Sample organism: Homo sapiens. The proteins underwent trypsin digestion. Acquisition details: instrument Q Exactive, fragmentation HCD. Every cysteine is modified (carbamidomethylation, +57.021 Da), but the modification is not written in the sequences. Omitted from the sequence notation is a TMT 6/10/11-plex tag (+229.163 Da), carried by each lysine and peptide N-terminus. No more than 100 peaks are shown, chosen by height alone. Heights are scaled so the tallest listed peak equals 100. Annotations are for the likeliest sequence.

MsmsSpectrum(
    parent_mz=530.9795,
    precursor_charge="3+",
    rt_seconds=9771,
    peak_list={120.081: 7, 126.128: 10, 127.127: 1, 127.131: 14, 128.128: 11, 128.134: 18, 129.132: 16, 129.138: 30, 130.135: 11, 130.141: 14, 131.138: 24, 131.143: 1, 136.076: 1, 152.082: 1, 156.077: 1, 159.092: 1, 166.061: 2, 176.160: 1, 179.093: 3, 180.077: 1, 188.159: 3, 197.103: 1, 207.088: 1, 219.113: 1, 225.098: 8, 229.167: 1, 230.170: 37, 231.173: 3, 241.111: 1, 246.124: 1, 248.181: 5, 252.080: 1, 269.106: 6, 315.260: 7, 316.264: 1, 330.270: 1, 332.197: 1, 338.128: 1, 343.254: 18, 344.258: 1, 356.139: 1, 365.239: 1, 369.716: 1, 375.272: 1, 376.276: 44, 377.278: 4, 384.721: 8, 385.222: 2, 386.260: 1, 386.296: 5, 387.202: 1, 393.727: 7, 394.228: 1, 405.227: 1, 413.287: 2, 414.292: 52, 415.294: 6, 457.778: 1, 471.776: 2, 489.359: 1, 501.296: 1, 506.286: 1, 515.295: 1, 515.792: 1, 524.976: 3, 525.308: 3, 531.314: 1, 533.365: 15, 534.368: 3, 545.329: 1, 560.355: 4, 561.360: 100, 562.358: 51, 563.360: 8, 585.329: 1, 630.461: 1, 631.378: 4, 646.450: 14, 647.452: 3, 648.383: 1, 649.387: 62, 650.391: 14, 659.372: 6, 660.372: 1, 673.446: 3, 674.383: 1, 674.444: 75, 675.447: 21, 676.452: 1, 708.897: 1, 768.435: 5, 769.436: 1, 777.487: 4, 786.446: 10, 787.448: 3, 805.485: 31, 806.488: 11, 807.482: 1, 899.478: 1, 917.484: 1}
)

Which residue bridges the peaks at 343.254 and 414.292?
Gap: 71.038 | Match: alanine (A) | Residue mass: 71.037

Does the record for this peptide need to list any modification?
Modifications to report: none.

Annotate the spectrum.
  376.276 y1 +K
  649.387 y3 +SW
  786.446 y4 +H
  393.727 y4++
  917.484 y5 +M
  515.792 y6++ +L
  343.254 b1 +L
  414.292 b2 +A
  561.360 b3 +F
  674.444 b4 +L
  805.485 b5 +M
  471.776 b6++ +H
  515.295 b7++ +S
  545.329 y2-NH3
  631.378 y3-H2O
  768.435 y4-H2O
  384.721 y4-H2O++
  899.478 y5-H2O
  506.286 b7-H2O++
  315.260 a1
  386.296 a2
  533.365 a3
  646.450 a4
  777.487 a5
  524.976 parent-H2O+++
  525.308 parent-NH3+++
  197.103 int HS-CO
  207.088 int HS-H2O
  219.113 int AF
  225.098 int HS
  241.111 int MH-CO
  269.106 int MH
  332.197 int AFL
  338.128 int MHS-H2O
  356.139 int MHS
  120.081 imm(F)
  159.092 imm(W)
  230.170 intact tag
  126.128 reporter ion
  127.127 reporter ion
  127.131 reporter ion
  128.128 reporter ion
  128.134 reporter ion
  129.132 reporter ion
  129.138 reporter ion
  130.135 reporter ion
  130.141 reporter ion
  131.138 reporter ion
  131.143 reporter ion
  231.173 intact tag M+1
  316.264 a1 M+1
  344.258 b1 M+1
  377.278 y1 M+1
  385.222 y4-H2O++ M+1
  394.228 y4++ M+1
  415.294 b2 M+1
  534.368 a3 M+1
  647.452 a4 M+1
  650.391 y3 M+1
  675.447 b4 M+1
  676.452 b4 M+2
  769.436 y4-H2O M+1
  787.448 y4 M+1
  806.488 b5 M+1

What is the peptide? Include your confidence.
1. LAFLMHSWK [almost certain, 99%]

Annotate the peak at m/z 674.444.
m/z: 674.444 | Ion: b4 | Description: the first 4 residues (LAFL), charge 1+

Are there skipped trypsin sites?
No, none.

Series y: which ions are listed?
y1, y3, y4, y5 and y6.